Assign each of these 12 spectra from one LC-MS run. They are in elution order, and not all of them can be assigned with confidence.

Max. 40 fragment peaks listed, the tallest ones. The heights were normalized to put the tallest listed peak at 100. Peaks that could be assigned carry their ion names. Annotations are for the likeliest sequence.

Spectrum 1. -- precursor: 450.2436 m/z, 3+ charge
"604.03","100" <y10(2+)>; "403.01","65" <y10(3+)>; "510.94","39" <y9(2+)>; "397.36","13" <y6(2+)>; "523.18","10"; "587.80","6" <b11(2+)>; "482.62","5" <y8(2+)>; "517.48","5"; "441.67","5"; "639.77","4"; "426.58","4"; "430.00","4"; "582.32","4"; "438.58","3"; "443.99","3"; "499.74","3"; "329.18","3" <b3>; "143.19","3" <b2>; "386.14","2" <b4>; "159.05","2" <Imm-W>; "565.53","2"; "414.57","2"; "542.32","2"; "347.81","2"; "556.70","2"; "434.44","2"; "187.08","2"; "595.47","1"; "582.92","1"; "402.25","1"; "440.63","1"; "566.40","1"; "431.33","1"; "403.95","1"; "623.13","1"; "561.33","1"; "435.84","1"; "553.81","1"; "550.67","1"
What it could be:
#1 AAWGAVNTFQKR	very strong, 99%
Formula: C61H93N19O16; Cleavages seen: 5 of 11

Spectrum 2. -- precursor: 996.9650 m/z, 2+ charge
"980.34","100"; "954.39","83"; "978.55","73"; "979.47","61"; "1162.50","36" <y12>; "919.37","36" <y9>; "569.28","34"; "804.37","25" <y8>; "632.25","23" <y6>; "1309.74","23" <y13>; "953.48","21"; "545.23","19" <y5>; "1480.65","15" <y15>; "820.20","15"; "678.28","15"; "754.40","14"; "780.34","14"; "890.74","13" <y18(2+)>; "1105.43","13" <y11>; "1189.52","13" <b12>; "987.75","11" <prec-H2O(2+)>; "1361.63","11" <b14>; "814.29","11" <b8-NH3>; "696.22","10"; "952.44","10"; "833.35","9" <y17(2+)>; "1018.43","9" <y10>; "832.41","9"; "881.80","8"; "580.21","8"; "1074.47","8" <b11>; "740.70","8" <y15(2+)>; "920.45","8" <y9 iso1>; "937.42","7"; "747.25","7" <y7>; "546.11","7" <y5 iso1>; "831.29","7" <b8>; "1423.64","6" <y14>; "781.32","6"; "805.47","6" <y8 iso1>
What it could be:
#1 LVDGQGNFGSVDGDSPAAMR	very strong, 99%
Formula: C82H129N25O31S; Cleavages seen: 13 of 19; Protein: DNA gyrase subunit A (gyrA, A0A1E7YPP9)

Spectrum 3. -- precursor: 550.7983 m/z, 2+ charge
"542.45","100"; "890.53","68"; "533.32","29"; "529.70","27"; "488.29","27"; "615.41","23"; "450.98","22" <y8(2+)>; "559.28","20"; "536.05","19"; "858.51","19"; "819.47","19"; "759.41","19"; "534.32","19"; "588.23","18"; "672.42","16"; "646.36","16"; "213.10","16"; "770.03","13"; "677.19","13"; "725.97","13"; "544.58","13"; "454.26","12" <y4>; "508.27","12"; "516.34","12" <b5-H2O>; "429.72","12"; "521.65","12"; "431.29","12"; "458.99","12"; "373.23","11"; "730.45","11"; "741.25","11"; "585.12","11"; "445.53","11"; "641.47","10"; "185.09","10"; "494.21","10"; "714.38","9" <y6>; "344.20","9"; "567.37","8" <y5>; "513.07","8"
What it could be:
#1 SLADFIHAAR	strong, 90%
Formula: C49H77N15O14; Cleavages seen: 4 of 9

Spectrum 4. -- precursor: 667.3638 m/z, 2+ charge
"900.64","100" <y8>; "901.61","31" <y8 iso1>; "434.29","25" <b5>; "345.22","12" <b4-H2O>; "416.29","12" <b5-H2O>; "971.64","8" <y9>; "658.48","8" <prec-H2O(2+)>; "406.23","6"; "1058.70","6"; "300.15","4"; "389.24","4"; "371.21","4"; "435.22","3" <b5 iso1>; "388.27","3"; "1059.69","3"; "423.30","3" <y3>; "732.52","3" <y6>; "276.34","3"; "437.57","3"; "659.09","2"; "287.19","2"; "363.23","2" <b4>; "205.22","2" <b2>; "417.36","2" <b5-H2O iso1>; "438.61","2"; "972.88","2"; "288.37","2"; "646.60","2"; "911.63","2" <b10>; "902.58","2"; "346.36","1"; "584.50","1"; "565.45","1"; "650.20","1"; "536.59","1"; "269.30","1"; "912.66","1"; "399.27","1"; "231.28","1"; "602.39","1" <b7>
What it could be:
#1 FGASAPAPVIFEK	very strong, 99%
Formula: C64H96N14O17; Cleavages seen: 5 of 12; Protein: Transketolase (BAE27_14770, A0A1E7YWH2)

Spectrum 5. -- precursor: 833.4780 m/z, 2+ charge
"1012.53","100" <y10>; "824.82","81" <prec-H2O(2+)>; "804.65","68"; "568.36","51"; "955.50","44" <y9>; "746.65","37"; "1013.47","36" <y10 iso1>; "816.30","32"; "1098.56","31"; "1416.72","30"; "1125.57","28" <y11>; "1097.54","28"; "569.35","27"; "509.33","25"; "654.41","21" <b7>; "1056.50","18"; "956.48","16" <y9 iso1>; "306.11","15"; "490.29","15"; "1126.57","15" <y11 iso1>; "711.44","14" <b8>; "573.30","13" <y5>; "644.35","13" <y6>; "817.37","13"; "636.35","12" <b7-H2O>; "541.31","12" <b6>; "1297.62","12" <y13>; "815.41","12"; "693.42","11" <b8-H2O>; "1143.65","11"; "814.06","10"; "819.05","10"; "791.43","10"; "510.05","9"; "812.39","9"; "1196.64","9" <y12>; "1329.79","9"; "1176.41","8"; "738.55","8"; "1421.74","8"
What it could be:
#1 VLGVTALGPDVAAAQQR	strong, 90%
Formula: C72H124N22O23; Cleavages seen: 7 of 16; Protein: Phosphoribosylamine--glycine ligase (purD, A0A1E7YZX6)

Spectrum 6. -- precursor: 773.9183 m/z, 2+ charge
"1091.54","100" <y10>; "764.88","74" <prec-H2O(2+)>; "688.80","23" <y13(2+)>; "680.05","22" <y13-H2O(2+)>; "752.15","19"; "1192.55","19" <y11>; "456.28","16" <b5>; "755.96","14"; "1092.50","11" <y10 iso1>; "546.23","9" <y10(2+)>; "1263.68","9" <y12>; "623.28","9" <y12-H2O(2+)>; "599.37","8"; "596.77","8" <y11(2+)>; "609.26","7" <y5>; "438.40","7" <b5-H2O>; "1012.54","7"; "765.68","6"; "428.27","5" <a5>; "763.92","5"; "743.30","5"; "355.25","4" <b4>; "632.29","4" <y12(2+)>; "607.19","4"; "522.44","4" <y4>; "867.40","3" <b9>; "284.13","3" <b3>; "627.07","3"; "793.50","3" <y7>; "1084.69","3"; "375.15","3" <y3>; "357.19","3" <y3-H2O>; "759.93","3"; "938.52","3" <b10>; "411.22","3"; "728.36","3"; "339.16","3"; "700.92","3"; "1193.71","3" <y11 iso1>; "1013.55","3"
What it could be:
#1 AVLATPSNLASFAER	very strong, 99%
Formula: C68H111N19O22; Cleavages seen: 9 of 14; Protein: Large ribosomal subunit protein bL9 (rplI, A0A1E7YY28)

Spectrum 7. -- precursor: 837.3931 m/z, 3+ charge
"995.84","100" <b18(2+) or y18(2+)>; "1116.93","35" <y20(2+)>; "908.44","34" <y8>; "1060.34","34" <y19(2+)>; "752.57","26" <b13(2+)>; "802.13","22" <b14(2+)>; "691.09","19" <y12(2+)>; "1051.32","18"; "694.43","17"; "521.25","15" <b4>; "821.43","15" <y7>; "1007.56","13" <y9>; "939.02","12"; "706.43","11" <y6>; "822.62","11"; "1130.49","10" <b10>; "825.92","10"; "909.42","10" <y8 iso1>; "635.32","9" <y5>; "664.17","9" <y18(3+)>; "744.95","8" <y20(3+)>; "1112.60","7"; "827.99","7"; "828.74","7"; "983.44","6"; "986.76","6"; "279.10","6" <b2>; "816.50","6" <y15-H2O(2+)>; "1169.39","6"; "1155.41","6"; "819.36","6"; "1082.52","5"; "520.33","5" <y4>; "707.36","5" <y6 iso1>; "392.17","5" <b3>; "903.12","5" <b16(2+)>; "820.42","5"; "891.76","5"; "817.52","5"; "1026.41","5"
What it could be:
#1 MFIEPDKPGDPFEVSDADTMLR	strong, 90%
Formula: C110H168N26O37S2; Cleavages seen: 10 of 21

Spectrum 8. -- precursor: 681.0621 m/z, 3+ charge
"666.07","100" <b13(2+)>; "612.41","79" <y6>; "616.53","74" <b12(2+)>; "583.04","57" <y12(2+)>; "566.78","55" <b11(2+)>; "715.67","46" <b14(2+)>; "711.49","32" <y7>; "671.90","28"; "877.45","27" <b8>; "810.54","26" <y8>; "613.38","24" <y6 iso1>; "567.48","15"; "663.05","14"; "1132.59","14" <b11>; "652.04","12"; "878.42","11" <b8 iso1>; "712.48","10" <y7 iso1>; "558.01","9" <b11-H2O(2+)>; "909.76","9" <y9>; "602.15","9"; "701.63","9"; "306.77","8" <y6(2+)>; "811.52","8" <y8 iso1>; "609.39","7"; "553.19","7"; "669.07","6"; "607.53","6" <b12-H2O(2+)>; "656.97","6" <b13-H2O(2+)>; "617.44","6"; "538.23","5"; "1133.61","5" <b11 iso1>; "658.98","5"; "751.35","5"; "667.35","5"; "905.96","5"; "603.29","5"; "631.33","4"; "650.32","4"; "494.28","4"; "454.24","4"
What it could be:
#1 LGHMPELVPSAVVVPAGIVR	strong, 90%
Formula: C93H157N25O24S; Cleavages seen: 5 of 19; Protein: Uncharacterized protein (BAE27_10560, A0A1E7YLE7)

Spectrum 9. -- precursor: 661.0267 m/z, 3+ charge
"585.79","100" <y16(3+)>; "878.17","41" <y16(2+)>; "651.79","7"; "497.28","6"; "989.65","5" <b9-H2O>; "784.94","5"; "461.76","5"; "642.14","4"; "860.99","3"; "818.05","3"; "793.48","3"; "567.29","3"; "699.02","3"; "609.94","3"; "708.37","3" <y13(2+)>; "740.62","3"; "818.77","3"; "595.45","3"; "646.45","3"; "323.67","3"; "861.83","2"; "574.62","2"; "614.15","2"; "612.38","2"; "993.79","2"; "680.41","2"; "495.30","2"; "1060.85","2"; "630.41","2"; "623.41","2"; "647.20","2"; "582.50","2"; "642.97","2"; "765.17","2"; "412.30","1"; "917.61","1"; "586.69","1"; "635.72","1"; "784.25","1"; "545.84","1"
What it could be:
#1 LLPEIEQALEGLRAGDEK	weak, 60%

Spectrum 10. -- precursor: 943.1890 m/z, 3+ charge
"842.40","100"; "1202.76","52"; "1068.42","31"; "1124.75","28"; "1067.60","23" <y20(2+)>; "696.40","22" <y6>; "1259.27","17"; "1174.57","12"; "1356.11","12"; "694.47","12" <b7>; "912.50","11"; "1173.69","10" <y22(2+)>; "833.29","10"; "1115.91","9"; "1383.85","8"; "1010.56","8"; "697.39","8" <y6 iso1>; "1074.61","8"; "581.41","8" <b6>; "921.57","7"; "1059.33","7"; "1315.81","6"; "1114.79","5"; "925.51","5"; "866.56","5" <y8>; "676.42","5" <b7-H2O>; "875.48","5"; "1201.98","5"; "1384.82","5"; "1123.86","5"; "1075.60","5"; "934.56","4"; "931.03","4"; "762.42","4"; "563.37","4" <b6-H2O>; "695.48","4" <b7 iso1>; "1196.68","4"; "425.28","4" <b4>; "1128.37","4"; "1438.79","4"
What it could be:
#1 TPLLGVIPESEAILQASNQGIPAIHMK	strong, 90%
Formula: C126H211N33O38S; Cleavages seen: 6 of 26; Protein: Septum site-determining protein MinD (BAE27_15065, A0A1E7YJ21)

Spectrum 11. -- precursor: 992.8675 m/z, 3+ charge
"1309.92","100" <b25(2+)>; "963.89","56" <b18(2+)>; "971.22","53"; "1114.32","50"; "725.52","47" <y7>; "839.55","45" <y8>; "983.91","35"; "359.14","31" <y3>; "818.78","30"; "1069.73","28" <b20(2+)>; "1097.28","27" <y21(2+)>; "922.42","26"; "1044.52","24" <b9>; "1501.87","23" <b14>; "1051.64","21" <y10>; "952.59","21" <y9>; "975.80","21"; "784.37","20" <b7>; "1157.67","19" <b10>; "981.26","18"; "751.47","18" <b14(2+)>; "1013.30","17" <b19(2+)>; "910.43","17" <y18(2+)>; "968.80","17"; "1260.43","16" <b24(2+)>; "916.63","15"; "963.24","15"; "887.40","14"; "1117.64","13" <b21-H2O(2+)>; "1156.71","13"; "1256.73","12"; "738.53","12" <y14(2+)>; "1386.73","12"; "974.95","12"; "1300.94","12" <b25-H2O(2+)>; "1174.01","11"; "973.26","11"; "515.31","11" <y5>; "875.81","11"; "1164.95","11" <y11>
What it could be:
#1 IVPVEDMPYLADGTPVDIVLNPLGVPSR	strong, 90%
Formula: C135H218N32O41S; Cleavages seen: 12 of 27

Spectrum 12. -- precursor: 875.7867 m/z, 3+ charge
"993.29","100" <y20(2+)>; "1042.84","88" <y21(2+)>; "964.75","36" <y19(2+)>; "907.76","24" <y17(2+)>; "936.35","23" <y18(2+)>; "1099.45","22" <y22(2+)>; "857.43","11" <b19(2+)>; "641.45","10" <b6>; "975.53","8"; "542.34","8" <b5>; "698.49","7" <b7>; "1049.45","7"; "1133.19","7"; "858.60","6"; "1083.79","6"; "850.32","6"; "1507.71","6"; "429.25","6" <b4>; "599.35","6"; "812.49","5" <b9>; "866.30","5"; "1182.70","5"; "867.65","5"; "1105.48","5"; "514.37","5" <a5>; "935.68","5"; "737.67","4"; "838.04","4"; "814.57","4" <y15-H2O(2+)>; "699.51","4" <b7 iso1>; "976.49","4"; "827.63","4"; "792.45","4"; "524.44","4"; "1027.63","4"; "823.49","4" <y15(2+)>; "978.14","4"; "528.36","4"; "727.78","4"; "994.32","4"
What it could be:
#1 TDVLIVGGGPAGMMAGITAAQFWPHK	strong, 90%
Formula: C119H185N31O32S2; Cleavages seen: 8 of 25

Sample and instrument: The sample was sourced from Acidithiobacillus caldus. The sample: strain: DSM 8584; genome: GCF_000175575.2; setting: axenic continuous culture, 38 °C; medium: Mackintosh basal salt medium with 5 mM potassium tetrathionate, pH 2.0. Protease: trypsin. The spectra come from LTQ Orbitrap Elite, and fragmentation was by CID. Fragment masses are of low resolution, good to about 0.5 m/z.